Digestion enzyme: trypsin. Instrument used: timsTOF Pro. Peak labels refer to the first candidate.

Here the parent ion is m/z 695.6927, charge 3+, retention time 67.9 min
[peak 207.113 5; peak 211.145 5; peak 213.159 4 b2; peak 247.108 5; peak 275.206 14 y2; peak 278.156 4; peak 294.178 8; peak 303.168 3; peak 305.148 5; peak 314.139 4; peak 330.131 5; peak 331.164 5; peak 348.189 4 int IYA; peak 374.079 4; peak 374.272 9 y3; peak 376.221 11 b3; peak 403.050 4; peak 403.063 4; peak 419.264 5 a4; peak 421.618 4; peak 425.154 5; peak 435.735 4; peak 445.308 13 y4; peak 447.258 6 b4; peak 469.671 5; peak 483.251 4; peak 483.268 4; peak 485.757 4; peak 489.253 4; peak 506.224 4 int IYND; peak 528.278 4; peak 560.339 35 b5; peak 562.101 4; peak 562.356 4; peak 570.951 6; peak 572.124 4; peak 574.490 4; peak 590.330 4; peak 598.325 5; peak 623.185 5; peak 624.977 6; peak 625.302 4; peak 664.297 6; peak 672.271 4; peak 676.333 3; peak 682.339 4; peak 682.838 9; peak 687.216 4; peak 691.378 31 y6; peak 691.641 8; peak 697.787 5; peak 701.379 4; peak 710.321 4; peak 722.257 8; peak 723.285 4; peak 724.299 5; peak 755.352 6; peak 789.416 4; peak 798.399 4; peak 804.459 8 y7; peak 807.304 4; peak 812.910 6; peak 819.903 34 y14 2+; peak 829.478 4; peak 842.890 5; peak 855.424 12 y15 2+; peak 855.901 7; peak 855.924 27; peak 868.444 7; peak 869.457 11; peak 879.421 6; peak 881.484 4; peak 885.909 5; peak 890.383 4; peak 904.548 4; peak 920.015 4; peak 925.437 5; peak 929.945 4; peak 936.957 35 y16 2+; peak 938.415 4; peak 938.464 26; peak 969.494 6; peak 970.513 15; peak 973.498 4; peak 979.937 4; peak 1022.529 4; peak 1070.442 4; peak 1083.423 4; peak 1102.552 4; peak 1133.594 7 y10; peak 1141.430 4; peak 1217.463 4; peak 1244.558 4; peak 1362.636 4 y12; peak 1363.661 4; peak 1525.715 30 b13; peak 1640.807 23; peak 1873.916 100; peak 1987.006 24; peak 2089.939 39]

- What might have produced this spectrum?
  VIYAIYNDDDVLMN(+0.98)AVKK (prob. 99%)

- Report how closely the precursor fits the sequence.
  The error is +3.0 ppm, given a calculated m/z of 695.6906.

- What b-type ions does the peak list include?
  b2, b3, b4, b5 and b13.